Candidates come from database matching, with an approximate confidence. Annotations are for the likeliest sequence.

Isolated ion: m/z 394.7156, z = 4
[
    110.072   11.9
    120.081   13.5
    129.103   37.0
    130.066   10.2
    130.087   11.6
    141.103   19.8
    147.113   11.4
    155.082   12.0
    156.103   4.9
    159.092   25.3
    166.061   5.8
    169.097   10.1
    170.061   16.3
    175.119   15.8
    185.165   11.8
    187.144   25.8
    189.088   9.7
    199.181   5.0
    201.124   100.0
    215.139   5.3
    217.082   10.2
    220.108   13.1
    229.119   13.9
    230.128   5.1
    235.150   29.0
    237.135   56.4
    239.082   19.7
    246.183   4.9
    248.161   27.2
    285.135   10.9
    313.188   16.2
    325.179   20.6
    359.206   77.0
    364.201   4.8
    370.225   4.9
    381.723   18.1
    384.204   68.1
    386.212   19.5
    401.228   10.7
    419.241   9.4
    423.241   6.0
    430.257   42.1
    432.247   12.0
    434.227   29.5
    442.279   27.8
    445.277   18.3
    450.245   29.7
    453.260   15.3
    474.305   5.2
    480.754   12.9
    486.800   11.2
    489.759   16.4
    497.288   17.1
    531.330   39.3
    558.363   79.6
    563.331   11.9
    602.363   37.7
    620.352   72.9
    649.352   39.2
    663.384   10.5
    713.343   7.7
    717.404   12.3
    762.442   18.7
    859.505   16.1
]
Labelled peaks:
- y1, 147.113
- y2, 248.161
- y4, 434.227
- y6, 649.352
- y6++, 325.179
- y7, 762.442
- y7++, 381.723
- y8++, 432.247
- y9++, 489.759
- b2, 237.135
- b3, 384.204
- b4, 497.288
- y1-H2O, 129.103
- y1-NH3, 130.087
- y8-H2O++, 423.241
- y9-H2O++, 480.754
- H immonium, 110.072
- F immonium, 120.081
Interpretation: VHFITDTLSKGETK
Estimated confidence: very high
Mods: none | Chemical formula: C70H114N18O23 | Matched intensity: 31% | From protein: DNA polymerase beta (POLB, P06746) | Protein's organism: Homo sapiens | Measured neutral mass: 1574.833 Da

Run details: Sampled organism(s): Homo sapiens. The sample: treatment: SP1 motif DNA; method: label-free; reduction/alkylation: TCEP and MMTS. Proteolytic enzyme: trypsin. The experiment used HCD for fragmentation.